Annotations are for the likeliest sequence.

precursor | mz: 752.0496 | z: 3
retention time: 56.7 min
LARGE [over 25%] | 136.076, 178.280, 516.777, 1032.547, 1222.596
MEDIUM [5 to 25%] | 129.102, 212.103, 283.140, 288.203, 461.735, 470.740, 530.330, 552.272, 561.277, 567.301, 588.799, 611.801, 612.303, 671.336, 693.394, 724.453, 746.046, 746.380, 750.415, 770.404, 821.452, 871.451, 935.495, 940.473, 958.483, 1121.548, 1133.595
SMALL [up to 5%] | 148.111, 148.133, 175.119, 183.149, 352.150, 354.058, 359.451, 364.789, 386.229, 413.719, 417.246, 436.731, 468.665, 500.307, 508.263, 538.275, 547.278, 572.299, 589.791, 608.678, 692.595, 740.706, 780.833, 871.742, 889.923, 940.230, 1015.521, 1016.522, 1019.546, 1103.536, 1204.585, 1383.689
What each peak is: 136.08 [imm. Y], 148.11 [b3-18^2+], 175.12 [y1], 212.10 [internal PN], 283.14 [internal PNA], 288.20 [y2], 352.15 [internal TSY], 417.25 [y3], 470.74 [b9-18^2+], 508.26 [y9-17^2+], 516.78 [y9^2+], 530.33 [y4], 552.27 [b10-18^2+], 561.28 [b10^2+], 567.30 [y10^2+], 611.80 [b11^2+], 612.30 [b11^2+ 13C], 671.34 [b6], 693.39 [y5], 746.05 [precursor-18^3+], 746.38 [precursor-17^3+], 750.42 [y6], 770.40 [b7], 821.45 [y7], 871.45 [b8], 935.50 [y8], 940.47 [b9-18], 958.48 [b9], 1015.52 [y9-17], 1032.55 [y9], 1103.54 [b10-18], 1121.55 [b10], 1133.60 [y10], 1204.59 [b11-18], 1222.60 [b11], 1383.69 [y12]
What it could be:
1. KAIDENVTSYTPNAGYLELR (99%)
Modified residues: none
Elemental formula: C99H156N26O34
Calculated mass: 2253.1277 Da
Precursor mass error: -0.3 ppm
Matched intensity: 82%
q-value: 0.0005
Source protein: Probable N-acetyl-LL-diaminopimelate aminotransferase (dapX, P16524)
Protein positions: 52-71
Organism: Bacillus subtilis
Observed mass: 2253.127 Da
Order not shown by the fragments: K1-N6

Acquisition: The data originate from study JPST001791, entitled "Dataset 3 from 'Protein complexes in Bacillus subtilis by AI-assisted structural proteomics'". The sample material stems from Bacillus subtilis subsp. subtilis str. 168. Recorded for this sample: strain: 168; material: cells, soluble proteome; treatment: in-cell crosslinking with DSSO; extract: crosslinked peptides enriched by cation exchange and size exclusion chromatography. Digestion of the proteins employed trypsin. Spectrometer: Orbitrap Fusion Lumos.